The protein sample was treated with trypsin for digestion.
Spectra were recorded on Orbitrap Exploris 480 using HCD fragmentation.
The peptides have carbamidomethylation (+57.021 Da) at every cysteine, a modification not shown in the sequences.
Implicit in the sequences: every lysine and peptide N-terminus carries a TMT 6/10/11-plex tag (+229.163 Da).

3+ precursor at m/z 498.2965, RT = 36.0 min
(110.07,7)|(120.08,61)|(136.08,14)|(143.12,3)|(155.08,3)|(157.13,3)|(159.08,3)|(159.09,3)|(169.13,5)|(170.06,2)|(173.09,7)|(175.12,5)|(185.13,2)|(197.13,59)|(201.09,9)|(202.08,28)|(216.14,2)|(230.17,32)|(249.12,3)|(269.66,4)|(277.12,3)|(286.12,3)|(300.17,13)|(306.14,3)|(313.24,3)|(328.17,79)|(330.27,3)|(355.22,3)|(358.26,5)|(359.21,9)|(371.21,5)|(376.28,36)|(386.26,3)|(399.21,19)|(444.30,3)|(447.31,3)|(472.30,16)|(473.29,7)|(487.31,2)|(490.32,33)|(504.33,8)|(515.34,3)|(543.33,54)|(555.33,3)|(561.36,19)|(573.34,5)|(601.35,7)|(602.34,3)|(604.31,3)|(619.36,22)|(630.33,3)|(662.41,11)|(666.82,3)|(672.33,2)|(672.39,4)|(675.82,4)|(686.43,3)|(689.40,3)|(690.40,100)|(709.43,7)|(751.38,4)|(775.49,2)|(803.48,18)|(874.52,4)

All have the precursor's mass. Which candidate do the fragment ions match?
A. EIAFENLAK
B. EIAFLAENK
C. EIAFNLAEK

B, EIAFLAENK.

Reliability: very high
Peak identities:
* 376.28 = y1 +K
* 490.32 = y2 +N
* 619.36 = y3 +E
* 359.21 = b1 +E
* 472.30 = b2 +I
* 543.33 = b3 +A
* 690.40 = b4 +F
* 803.48 = b5 +L
* 874.52 = b6 +A
* 358.26 = y1-H2O
* 473.29 = y2-NH3
* 601.35 = y3-H2O
* 602.34 = y3-NH3
* 672.39 = b4-H2O
* 444.30 = a2
* 515.34 = a3
* 662.41 = a4
* 775.49 = a5
* 157.13 = internal IA-CO
* 173.09 = internal AE-CO
* 185.13 = internal IA
* 201.09 = internal AE
* 120.08 = imm(F)
* 230.17 = intact tag